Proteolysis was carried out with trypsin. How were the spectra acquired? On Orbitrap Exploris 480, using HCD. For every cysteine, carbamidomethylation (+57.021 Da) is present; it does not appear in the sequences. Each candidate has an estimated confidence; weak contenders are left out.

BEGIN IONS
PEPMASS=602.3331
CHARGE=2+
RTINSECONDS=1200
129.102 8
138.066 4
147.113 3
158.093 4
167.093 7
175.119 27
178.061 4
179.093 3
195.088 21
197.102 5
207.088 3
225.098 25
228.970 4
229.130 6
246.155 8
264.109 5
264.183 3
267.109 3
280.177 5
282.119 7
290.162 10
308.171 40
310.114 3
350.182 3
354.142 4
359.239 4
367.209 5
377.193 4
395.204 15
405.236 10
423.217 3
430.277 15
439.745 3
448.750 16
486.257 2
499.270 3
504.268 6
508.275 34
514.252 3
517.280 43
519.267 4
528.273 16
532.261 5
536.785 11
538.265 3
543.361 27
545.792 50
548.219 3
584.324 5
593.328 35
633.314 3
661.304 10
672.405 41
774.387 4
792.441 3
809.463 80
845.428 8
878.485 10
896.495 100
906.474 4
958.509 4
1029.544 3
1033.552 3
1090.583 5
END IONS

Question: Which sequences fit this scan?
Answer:
#1 IGHSHEIAIAR [99%]

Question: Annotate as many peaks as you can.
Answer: 158.09 -> y1-NH3, 167.09 -> int GH-CO, 175.12 -> y1, 195.09 -> int GH, 197.10 -> int HS-CO, 207.09 -> int HS-H2O, 225.10 -> int HS, 229.13 -> y2-NH3, 246.16 -> y2, 264.11 -> int GHS-H2O, 267.11 -> int HE, 280.18 -> a3, 282.12 -> int GHS, 290.16 -> b3-H2O, 308.17 -> b3, 354.14 -> int SHE, 359.24 -> y3, 367.21 -> a4, 377.19 -> b4-H2O, 395.20 -> b4, 405.24 -> y7++, 423.22 -> b8++, 430.28 -> y4, 439.75 -> y8-H2O++, 448.75 -> y8++, 504.27 -> a5, 508.28 -> y9-H2O++, 514.25 -> b5-H2O, 517.28 -> y9++, 532.26 -> b5, 536.79 -> y10-H2O++, 543.36 -> y5, 545.79 -> y10++, 593.33 -> parent-H2O++, 633.31 -> a6, 661.30 -> b6, 672.41 -> y6, 774.39 -> b7, 792.44 -> y7-NH3, 809.46 -> y7, 845.43 -> b8, 878.49 -> y8-H2O, 896.50 -> y8, 958.51 -> b9, 1029.54 -> b10, 1033.55 -> y9, 1090.58 -> y10

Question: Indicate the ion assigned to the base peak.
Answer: The m/z 896.495 peak is y8, meaning the last 8 residues (SHEIAIAR), charge 1+.

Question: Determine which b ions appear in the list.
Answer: b3, b4, b5, b6, b7, b8, b9 and b10.